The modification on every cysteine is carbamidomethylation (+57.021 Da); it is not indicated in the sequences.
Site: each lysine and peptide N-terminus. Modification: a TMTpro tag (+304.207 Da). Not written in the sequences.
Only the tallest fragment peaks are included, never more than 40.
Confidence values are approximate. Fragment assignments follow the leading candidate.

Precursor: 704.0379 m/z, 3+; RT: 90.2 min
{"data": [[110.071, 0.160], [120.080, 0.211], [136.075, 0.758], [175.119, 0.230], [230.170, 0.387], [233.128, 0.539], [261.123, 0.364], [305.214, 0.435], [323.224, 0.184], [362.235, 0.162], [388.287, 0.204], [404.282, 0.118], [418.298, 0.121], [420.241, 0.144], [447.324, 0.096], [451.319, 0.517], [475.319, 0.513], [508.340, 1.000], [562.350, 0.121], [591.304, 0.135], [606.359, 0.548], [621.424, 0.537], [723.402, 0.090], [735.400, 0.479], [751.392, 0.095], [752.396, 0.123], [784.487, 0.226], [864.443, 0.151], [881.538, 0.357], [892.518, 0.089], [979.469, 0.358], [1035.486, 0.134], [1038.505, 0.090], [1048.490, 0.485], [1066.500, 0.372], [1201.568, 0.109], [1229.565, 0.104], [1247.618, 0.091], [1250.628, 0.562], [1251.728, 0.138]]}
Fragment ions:
- imm(Y), 136.075
- int YP-CO, 233.128
- int YP, 261.123
- cleaved tag, 305.214
- b1, 362.235
- a2, 447.324
- y1, 451.319
- b2, 475.319
- y2, 508.340
- b3, 606.359
- y3, 621.424
- b4, 735.400
- y4, 784.487
- b5, 864.443
- y5, 881.538
- b6, 979.469
- a7, 1038.505
- b7-H2O, 1048.490
- b7, 1066.500
- a8, 1201.568
- b8, 1229.565
Sequence: GIMEEDSYPYIGK (near certain)
Monoisotopic mass: 2109.0949 Da | Explained intensity: 71% | Backbone bonds with an ion: 12 of 12 | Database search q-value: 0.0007 | From protein: Pro-cathepsin H (Ctsh, P49935) | Residues: 196-208 | Taxon: Mus musculus | Neutral mass: 2109.092 Da | Order not shown by the fragments: none

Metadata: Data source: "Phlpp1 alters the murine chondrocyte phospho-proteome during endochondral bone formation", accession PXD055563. The material is from Mus musculus. Sample details: material: chondrocytes; extract: total protein (unenriched); fraction: 01. Proteins were cut into peptides with trypsin. The measurements were made on Orbitrap Fusion Lumos.